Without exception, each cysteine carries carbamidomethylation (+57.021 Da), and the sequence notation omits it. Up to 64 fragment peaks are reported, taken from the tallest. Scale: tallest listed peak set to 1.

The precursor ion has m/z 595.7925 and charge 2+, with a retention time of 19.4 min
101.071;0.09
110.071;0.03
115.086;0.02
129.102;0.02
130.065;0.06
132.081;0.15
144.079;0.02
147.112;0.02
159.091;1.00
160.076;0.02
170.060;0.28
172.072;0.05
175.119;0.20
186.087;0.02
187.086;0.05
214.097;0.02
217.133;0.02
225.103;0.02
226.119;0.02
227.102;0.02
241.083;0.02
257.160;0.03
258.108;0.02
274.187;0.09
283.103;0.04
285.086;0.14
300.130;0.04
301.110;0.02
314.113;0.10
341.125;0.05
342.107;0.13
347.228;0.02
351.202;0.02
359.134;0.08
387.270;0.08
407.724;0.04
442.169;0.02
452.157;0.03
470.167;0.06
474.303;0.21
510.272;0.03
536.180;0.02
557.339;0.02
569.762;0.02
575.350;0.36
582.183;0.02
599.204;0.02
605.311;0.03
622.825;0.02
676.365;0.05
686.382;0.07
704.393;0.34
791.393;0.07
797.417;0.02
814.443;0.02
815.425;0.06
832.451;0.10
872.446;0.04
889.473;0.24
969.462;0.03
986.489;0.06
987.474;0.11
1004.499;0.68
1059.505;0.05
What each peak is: 175.119 -> y1 +R; 274.187 -> y2 +V; 387.270 -> y3 +L; 474.303 -> y4 +S; 575.350 -> y5 +T; 704.393 -> y6 +E; 832.451 -> y7 +Q; 889.473 -> y8 +G; 1004.499 -> y9 +N(deam); 359.134 -> b3 +WN(deam)G; 257.160 -> y2-NH3; 557.339 -> y5-H2O; 686.382 -> y6-H2O; 814.443 -> y7-H2O; 815.425 -> y7-NH3; 407.724 -> y7-H2O(2+); 872.446 -> y8-NH3; 986.489 -> y9-H2O; 987.474 -> y9-NH3; 285.086 -> b2-NH3; 341.125 -> b3-H2O; 342.107 -> b3-NH3; 470.167 -> b4-NH3; 599.204 -> b5-NH3; 186.087 -> int. GQ; 258.108 -> int. QE; 101.071 -> imm Q; 159.091 -> imm W
ID: WN(deam)GQETSLVR
Probability: 99%
Mods: deamidation on N2
Precursor error: -1.9 ppm
Share of listed intensity explained: 75%
Backbone bonds with an ion: 9 of 9
Residues whose order the peaks leave open: none

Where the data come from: Proteolysis was carried out with trypsin. Data were collected on Orbitrap Exploris 480.